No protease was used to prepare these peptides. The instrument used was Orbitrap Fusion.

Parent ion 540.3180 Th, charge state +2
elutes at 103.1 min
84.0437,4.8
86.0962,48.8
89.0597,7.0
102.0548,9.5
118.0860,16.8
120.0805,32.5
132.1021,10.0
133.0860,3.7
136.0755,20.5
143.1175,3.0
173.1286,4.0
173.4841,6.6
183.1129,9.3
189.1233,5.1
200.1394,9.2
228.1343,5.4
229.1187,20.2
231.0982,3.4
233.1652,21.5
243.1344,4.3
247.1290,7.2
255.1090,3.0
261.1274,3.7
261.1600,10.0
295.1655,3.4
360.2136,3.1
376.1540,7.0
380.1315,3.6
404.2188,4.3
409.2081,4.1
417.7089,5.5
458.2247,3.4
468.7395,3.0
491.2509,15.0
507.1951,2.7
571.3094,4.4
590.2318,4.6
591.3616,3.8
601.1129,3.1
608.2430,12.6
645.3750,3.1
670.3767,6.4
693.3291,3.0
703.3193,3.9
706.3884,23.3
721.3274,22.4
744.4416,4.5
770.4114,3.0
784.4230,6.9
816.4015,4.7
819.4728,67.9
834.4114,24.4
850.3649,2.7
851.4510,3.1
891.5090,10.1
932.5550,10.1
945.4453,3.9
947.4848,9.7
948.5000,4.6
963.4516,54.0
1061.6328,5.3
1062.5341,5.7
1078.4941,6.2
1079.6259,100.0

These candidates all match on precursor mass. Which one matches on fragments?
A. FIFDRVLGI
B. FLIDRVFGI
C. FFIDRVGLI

Candidate B, FLIDRVFGI.

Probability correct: 99%
Peak annotations:
ion	m/z
y(1)	132.1021
y(2)	189.1233
y(5)	591.3616
y(6)	706.3884
y(7)	819.4728
y(8)	932.5550
b(2)	261.1600
b(5)	645.3750
b(6)	744.4416
b(7)	891.5090
a(2)	233.1652
precursor	1079.6259
imm. L/I	86.0962
imm. F	120.0805
Likely interfering peptide: NITELVNYL, 2+, precursor 539.79. Ions: b(2) 228.1343, y(2) 295.1655, y(3) 409.2081, b(4) 458.2247, b(5) 571.3094, b(6) 670.3767, b(7) 784.4230, y(7) 851.4510, b(8) 947.4848